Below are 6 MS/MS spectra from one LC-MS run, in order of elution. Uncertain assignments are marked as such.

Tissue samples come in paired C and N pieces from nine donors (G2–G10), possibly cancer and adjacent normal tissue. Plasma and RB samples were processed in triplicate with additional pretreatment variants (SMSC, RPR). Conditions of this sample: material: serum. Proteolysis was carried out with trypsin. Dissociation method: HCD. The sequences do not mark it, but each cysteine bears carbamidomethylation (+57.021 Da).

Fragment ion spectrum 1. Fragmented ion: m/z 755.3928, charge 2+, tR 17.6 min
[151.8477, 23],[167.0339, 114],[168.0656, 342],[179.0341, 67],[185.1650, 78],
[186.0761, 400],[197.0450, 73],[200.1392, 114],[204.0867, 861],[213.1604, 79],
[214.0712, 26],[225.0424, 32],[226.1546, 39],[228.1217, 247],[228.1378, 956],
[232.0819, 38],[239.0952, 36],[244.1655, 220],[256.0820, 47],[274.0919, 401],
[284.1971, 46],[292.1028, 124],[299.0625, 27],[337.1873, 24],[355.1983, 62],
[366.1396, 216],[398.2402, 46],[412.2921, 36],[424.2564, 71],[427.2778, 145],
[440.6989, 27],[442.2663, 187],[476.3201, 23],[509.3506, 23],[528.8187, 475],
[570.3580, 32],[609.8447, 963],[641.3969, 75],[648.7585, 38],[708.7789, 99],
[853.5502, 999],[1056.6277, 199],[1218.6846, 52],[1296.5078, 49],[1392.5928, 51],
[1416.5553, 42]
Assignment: VLAKPT(+656.23)PK [90%]
PTMs: O-linked sugar of composition HexNAc1Hex1NeuAc1 on T6 | Calculated monoisotopic mass: 1508.7709 Da
Ions assigned:
m/z 168.0656: HexNAc-2H2O
m/z 185.1650: a2
m/z 186.0761: HexNAc-H2O
m/z 200.1392: internal AK
m/z 204.0867: HexNAc
m/z 213.1604: b2
m/z 226.1546: y2-H2O
m/z 244.1655: y2
m/z 274.0919: NeuAc-H2O
m/z 284.1971: b3
m/z 292.1028: NeuAc
m/z 366.1396: HexHexNAc
m/z 398.2402: internal AKPT
m/z 412.2921: b4
m/z 424.2564: y4-H2O
m/z 427.2778: Y0^2
m/z 442.2663: y4
m/z 509.3506: b5
m/z 528.8187: Y1^2
m/z 570.3580: y5
m/z 641.3969: y6
m/z 853.5502: Y0
m/z 1056.6277: Y1

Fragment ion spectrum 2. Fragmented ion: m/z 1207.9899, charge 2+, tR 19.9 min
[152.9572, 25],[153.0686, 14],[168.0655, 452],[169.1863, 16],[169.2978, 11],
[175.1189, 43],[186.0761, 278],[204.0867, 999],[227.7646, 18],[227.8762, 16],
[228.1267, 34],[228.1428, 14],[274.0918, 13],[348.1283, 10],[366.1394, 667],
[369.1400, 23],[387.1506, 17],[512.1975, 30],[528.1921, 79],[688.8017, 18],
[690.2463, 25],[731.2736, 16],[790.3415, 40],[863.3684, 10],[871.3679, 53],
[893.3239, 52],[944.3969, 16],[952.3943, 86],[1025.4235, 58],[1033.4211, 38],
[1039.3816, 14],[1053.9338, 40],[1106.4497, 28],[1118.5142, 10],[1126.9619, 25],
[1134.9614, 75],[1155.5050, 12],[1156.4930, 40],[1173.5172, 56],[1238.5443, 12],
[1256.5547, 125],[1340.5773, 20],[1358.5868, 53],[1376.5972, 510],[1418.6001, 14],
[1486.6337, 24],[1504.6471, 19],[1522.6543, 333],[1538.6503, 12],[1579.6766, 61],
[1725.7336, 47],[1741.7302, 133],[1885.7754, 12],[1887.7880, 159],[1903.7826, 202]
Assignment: EEQFN(+1241.45)STYR [90%]
PTMs: an N-glycan of composition HexNAc3Hex3Fuc1 on N5 | Calculated monoisotopic mass: 2413.9643 Da
Ions assigned:
m/z 168.0655: HexNAc-2H2O
m/z 175.1189: y1
m/z 186.0761: HexNAc-H2O
m/z 204.0867: HexNAc
m/z 366.1394: HexHexNAc
m/z 369.1400: b3-H2O
m/z 387.1506: b3
m/z 512.1975: HexHexNAcFuc
m/z 528.1921: Hex2HexNAc
m/z 688.8017: Y1^2
m/z 790.3415: Y2^2
m/z 863.3684: Y2+Fuc^2
m/z 871.3679: Y3^2
m/z 952.3943: Y4^2
m/z 1033.4211: Y5^2
m/z 1173.5172: Y0
m/z 1376.5972: Y1
m/z 1522.6543: Y1+Fuc
m/z 1579.6766: Y2
m/z 1725.7336: Y2+Fuc
m/z 1741.7302: Y3
m/z 1903.7826: Y4

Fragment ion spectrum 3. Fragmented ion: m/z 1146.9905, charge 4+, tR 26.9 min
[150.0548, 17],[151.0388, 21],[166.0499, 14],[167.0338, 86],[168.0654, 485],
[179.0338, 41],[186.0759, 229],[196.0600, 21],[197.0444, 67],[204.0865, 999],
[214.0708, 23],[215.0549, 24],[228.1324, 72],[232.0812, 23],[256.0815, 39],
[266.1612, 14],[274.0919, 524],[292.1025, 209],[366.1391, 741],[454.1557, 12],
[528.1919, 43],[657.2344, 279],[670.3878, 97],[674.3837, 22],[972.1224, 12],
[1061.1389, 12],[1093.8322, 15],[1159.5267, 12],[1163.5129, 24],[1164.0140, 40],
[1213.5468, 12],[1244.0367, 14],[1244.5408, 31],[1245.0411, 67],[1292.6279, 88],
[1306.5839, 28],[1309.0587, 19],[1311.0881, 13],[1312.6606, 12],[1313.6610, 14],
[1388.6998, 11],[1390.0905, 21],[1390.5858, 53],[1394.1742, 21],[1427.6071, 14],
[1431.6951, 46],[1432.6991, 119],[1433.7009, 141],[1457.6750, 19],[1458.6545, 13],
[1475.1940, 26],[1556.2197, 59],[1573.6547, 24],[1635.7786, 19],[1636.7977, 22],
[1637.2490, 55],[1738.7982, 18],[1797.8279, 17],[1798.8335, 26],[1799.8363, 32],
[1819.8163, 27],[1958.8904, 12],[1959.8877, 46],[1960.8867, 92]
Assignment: not identified

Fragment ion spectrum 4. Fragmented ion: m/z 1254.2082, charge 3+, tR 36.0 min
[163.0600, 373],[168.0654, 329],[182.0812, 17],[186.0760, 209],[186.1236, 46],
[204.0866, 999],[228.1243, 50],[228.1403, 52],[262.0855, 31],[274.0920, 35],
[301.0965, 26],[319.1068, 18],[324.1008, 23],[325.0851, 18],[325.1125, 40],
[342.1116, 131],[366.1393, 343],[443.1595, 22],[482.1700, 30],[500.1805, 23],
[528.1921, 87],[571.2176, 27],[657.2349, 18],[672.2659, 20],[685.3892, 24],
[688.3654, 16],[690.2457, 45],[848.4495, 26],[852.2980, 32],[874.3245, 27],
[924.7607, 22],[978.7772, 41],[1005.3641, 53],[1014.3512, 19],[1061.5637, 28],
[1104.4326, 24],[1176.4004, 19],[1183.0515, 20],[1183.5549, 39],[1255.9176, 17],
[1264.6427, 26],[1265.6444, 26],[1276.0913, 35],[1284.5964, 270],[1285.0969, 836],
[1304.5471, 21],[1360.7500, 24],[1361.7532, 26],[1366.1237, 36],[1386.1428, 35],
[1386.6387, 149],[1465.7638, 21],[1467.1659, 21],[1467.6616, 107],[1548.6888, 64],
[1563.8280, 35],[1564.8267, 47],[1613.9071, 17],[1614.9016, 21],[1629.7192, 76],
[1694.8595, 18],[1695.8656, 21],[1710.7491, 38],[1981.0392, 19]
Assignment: unassigned

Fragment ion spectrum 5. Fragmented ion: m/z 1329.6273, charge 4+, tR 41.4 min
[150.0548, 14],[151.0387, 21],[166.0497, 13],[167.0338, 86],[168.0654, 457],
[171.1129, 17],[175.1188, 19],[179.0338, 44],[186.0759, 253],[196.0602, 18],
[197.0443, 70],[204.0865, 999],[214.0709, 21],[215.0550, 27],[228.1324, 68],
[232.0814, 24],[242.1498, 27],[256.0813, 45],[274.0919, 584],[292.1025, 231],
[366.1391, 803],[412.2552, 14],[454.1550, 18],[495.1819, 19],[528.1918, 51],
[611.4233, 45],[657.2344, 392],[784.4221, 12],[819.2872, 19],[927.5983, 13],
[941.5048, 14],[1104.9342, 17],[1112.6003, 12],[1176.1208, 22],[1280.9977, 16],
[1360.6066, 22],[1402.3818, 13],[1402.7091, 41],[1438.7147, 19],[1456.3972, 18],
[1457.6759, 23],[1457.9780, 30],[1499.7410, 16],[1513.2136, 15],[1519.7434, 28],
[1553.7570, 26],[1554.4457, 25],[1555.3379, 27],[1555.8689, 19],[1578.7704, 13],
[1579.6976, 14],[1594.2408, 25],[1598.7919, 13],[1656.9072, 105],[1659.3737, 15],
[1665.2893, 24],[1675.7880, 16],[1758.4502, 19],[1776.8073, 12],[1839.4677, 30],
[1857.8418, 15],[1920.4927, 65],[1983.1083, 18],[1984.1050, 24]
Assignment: unassigned

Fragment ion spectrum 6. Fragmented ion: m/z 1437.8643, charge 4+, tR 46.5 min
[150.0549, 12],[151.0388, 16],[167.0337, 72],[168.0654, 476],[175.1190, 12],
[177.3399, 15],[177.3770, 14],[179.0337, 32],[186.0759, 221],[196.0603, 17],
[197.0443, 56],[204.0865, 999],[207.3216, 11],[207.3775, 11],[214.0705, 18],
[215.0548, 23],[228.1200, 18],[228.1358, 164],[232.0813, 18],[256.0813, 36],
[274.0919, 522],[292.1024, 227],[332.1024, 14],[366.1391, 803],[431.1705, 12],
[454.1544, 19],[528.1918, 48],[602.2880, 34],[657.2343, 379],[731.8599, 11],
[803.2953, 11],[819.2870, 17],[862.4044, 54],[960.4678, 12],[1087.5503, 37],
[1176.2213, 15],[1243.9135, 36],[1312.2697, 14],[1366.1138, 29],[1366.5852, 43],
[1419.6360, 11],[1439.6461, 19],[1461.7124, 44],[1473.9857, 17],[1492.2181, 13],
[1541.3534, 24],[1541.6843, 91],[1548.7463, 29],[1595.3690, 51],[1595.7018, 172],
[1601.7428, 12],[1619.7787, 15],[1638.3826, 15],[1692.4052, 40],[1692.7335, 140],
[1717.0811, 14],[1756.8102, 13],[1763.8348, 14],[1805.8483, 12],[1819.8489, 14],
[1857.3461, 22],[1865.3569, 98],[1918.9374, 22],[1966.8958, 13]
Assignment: NCGVNCSGDVFTALIGEIASPNYPKPYPENSR with an N-glycan of about 2222 Da, composition not settled [90%]
Ions assigned:
m/z 168.0654: HexNAc-2H2O
m/z 175.1190: y1
m/z 186.0759: HexNAc-H2O
m/z 204.0865: HexNAc
m/z 274.0919: NeuAc-H2O
m/z 292.1024: NeuAc
m/z 332.1024: b3
m/z 366.1391: HexHexNAc
m/z 431.1705: b4
m/z 528.1918: Hex2HexNAc
m/z 602.2880: y5
m/z 657.2343: HexHexNAcNeuAc
m/z 862.4044: y7
m/z 1087.5503: y9
m/z 1176.2213: Y0^3
m/z 1243.9135: Y1^3
m/z 1419.6360: Y4^3
m/z 1461.7124: y12
m/z 1548.7463: y13
m/z 1619.7787: y14
m/z 1763.8348: Y0^2
m/z 1865.3569: Y1^2
m/z 1918.9374: y17
m/z 1966.8958: Y2^2